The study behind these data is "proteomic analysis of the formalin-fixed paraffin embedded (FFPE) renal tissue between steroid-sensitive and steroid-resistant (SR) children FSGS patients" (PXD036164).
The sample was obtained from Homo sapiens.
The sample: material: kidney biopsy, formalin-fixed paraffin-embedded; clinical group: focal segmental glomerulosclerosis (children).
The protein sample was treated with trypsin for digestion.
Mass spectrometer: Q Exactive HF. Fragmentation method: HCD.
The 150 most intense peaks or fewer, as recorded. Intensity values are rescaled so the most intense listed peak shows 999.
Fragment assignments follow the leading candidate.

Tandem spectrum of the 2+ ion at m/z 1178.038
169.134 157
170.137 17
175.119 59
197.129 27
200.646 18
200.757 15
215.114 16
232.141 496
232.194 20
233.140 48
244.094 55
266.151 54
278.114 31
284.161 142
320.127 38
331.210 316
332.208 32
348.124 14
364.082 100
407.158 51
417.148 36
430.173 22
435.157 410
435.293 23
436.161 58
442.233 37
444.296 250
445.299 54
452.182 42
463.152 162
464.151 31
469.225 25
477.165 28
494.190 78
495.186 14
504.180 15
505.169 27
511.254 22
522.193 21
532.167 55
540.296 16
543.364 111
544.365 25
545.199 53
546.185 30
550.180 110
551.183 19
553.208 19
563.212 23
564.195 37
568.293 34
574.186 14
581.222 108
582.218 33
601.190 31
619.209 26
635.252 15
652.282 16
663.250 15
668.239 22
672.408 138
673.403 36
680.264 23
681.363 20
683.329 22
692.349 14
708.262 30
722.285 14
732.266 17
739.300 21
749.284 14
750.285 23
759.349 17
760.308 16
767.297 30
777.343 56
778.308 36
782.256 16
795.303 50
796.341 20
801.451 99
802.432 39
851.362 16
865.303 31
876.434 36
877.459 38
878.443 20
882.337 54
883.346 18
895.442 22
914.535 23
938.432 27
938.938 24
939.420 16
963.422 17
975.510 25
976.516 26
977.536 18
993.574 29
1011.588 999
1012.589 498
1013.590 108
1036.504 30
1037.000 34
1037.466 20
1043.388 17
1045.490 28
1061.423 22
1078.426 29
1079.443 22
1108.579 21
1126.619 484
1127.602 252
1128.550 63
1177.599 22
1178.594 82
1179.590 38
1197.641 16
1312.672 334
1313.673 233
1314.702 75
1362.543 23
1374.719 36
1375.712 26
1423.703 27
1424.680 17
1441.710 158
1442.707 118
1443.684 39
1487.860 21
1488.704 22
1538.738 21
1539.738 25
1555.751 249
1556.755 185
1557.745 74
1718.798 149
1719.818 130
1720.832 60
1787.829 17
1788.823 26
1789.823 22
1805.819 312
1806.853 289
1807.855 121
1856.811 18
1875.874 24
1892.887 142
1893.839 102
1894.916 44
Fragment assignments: 175.119 y1+, 232.141 y2+, 331.210 y3+, 444.296 y4+, 543.364 y5+, 672.408 y6+, 801.451 y7+, 914.535 y8+, 1011.588 y9+, 1126.619 y10+, 364.082 b3+, 463.152 b4+, 550.180 b5+, 215.114 y2-NH3+, 993.574 y9-H2O+, 1538.738 y13-NH3+, 1875.874 y16-NH3+, 1036.504 y18-NH3++, 532.167 b5-H2O+, 619.209 b6-H2O+, 435.157 a4+, 169.134 internal-PV-CO, 197.129 internal-PV, 244.094 internal-NE, 266.151 internal-PVS-H2O, 278.114 internal-YN, 284.161 internal-PVS, 348.124 internal-C[Trioxidation]PV, 407.158 internal-YNE, 430.173 internal-NEW, 452.182 internal-SSYN, 494.190 internal-SYNE, 545.199 internal-NEWD, 170.137 internal-PV-CO iso1, 436.161 a4+ iso1, 445.299 y4+ iso1, 464.151 b4+ iso1, 544.365 y5+ iso1, 551.183 b5+ iso1, 1012.589 y9+ iso1, 1013.590 y9+ iso2, 1037.000 y18-NH3++ iso1, 1539.738 y13-NH3+ iso1
Best candidate: DC[Trioxidation]PVSSYNEWDPLEEVIVGR
Chance of being right: 0.85
Close rivals: anything else, 0.15
PTMs: trioxidation on C2
Molecular formula: C101H151N25O38S
Intensity explained: 51%
From protein: Glycine amidinotransferase, mitochondrial (GATM, P50440)
Position in protein: 63-82
Measured neutral mass: 2354.061 Da